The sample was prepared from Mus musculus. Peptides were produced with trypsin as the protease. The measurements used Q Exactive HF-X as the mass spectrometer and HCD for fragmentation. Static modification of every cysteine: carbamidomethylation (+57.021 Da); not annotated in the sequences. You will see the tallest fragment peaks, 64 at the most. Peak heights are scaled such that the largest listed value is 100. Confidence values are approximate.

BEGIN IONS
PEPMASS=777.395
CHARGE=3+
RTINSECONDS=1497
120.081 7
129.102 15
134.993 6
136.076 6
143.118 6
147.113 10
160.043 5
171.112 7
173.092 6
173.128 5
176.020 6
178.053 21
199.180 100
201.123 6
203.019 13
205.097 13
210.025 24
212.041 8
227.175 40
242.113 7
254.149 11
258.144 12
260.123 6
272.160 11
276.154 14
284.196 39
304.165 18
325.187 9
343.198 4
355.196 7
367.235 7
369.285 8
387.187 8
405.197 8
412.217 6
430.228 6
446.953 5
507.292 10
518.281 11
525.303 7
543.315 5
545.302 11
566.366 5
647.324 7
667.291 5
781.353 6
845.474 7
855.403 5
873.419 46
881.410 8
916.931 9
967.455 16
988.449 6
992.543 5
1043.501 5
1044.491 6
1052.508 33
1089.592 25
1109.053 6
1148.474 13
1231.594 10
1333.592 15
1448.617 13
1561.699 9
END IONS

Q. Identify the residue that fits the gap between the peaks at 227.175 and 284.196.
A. The match is glycine (G): gap 57.021, residue mass 57.021.

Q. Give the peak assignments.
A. y1-H2O 129.102 | LG-CO internal 143.118 | y1 147.113 | LG internal 171.112 | TA internal 173.092 | SI-CO internal 173.128 | a2 199.180 | SI internal 201.123 | b2 227.175 | TAS-H2O internal 242.113 | GLT-H2O internal 254.149 | y2-H2O 258.144 | TAS internal 260.123 | GLT internal 272.160 | y2 276.154 | b3 284.196 | GLTA internal 343.198 | y3-H2O 387.187 | y3 405.197 | y4 518.281 | y5 647.324 | y13++ 781.353 | y7-H2O 855.403 | y7 873.419 | y15++ 881.410 | y16++ 916.931 | y17++ 967.455 | y8 988.449 | y19-H2O++ 1043.501 | y19++ 1052.508 | y20++ 1109.053 | y9 1148.474 | y11 1333.592 | y12 1448.617 | y13 1561.699

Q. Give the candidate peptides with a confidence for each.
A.
  ILGLTASILN[Deamidated]GKCDPEELEEK (confidence 0.99)

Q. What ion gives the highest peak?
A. The m/z 199.180 peak is a2, meaning the first 2 residues (IL), charge 1+, minus CO.

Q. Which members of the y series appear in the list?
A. y1, y2, y3, y4, y5, y7, y8, y9, y11, y12, y13, y15, y16, y17, y19 and y20.